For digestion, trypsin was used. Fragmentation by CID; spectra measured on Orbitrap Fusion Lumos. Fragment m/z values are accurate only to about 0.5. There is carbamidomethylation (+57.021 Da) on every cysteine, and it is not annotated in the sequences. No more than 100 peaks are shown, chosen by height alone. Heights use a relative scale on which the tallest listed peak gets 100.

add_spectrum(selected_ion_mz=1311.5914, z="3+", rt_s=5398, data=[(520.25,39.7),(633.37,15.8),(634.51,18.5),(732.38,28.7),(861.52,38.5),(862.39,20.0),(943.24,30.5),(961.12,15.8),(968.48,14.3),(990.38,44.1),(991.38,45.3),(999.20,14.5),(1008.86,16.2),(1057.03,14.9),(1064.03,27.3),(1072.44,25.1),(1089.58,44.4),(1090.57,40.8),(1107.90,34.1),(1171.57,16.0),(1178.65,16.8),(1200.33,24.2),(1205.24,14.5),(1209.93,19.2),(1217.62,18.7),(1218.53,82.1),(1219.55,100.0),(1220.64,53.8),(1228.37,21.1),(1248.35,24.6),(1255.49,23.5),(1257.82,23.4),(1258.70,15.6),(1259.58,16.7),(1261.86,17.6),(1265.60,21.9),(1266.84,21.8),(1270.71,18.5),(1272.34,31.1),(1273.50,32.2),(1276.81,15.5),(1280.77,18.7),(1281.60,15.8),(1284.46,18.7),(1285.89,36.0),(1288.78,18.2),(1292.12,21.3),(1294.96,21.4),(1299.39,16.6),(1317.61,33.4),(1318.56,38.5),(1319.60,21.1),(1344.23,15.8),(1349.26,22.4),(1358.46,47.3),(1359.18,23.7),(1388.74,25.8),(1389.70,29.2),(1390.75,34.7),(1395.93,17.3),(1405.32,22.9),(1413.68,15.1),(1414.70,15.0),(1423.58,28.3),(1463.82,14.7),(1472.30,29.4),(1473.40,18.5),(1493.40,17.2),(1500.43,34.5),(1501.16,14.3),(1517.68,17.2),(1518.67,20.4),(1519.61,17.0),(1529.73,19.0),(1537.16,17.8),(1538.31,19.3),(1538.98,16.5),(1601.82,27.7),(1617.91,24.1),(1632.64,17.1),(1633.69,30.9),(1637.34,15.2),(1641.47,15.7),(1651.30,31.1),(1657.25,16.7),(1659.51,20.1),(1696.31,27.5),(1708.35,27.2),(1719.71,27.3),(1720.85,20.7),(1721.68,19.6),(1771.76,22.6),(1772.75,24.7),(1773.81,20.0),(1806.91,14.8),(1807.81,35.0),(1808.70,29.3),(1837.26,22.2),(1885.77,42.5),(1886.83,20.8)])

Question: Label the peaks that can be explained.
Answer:
| m/z | ion |
|---|---|
| 520.25 | y4 |
| 633.37 | y5 |
| 732.38 | y6 |
| 861.52 | y7 |
| 862.39 | y7 isotope |
| 943.24 | b18^2 |
| 990.38 | y8 |
| 1064.03 | b20^2 |
| 1072.44 | b10 |
| 1089.58 | y9 |
| 1107.90 | b21^2 |
| 1218.53 | y10 |
| 1273.50 | b24^2 |
| 1317.61 | y11 |
| 1318.56 | y24^2 |
| 1349.26 | b26-18^2 |
| 1358.46 | b26^2 |
| 1388.74 | y12 |
| 1413.68 | b27-18^2 or b13 |
| 1472.30 | b28^2 |
| 1517.68 | y13 |
| 1537.16 | b29^2 |
| 1632.64 | y14 |
| 1719.71 | y15 |
| 1720.85 | y15 isotope |
| 1771.76 | b17 or b33^2 |
| 1806.91 | y16 |

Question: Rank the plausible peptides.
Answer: EGDELGEGERPEDDTAAIELSSDEAVEVEEVIEESR
Match confidence: firm, 99%

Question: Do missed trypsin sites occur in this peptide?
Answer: No missed sites.